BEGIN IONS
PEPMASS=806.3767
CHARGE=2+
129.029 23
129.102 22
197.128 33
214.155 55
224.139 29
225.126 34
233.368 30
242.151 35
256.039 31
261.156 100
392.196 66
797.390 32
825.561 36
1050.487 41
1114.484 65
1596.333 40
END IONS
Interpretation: QLQQGSSGM[Oxidation]SSLMGGK
Est. probability: 90%
Modifications: oxidation on M9 | Precursor error: -0.2 ppm | Share of listed intensity explained: 67% | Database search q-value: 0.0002 | Protein match: Signal recognition particle 54 kDa protein (LOC113506701, A0A7E5WWW4) | Protein positions: 486-501 | Species: Trichoplusia ni
Ions assigned:
m/z 261.16: y3
m/z 392.20: y4
m/z 1114.48: y12
m/z 214.16: a2
m/z 1050.49: y12-CH4SO
m/z 242.15: b2
m/z 225.13: b2-NH3
m/z 224.14: b2-H2O
m/z 129.10: y1-H2O

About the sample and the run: Species in the dataset: Spodoptera frugiperda and Trichoplusia ni. Experimental condition: strain: High Five; material: cells; extract: tryptic peptides, high pH reversed-phase prefractionated; method: MaxQuant Andromeda peak list, HCD FTMS. The proteins were cleaved with trypsin. Fragments with a clear isotope pattern were recalculated as singly charged ions.